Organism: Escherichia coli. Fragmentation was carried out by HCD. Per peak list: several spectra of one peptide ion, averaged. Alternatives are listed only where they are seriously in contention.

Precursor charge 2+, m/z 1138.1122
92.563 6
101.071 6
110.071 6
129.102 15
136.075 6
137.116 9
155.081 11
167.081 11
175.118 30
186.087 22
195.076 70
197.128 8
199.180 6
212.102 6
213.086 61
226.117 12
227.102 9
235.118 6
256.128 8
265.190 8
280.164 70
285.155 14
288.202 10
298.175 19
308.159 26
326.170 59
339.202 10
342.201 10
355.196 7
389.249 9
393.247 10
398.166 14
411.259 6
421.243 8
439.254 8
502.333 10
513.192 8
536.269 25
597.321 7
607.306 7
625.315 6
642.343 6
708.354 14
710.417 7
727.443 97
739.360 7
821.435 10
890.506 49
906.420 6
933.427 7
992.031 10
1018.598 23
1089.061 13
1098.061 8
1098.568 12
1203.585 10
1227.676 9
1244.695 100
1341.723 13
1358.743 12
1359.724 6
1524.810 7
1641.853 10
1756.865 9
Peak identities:
- 175.118: y1+ +R
- 288.202: y2+ +I
- 389.249: y3+ +T
- 502.333: y4+ +L
- 727.443: y6+ +PQ
- 890.506: y7+ +Y
- 1018.598: y8+ +K
- 1244.695: y10+ +PE
- 710.417: y6-NH3+
- 1227.676: y10-NH3+
- 213.086: b2-H2O+
- 326.170: b3-H2O+
- 1756.865: b15-NH3+
- 226.117: int. PQ
- 227.102: int. PE
- 235.118: int. HP
- 339.202: int. PQL
- 355.196: int. PEK
- 101.071: immonium Q
- 110.071: immonium H
- 136.075: immonium Y
Top hit: ETLEDAVK[Label:13C(6)15N(2)]HPEKYPQLTIR 0.90
Modified residues: a heavy SILAC label on K8
Bonds covered: 8 of 18
Source protein: Autonomous glycyl radical cofactor (grcA, P68066)
Protein positions: 81-99
Organism: Escherichia coli
Order not shown by the fragments: E1-H9, P10-E11, P14-Q15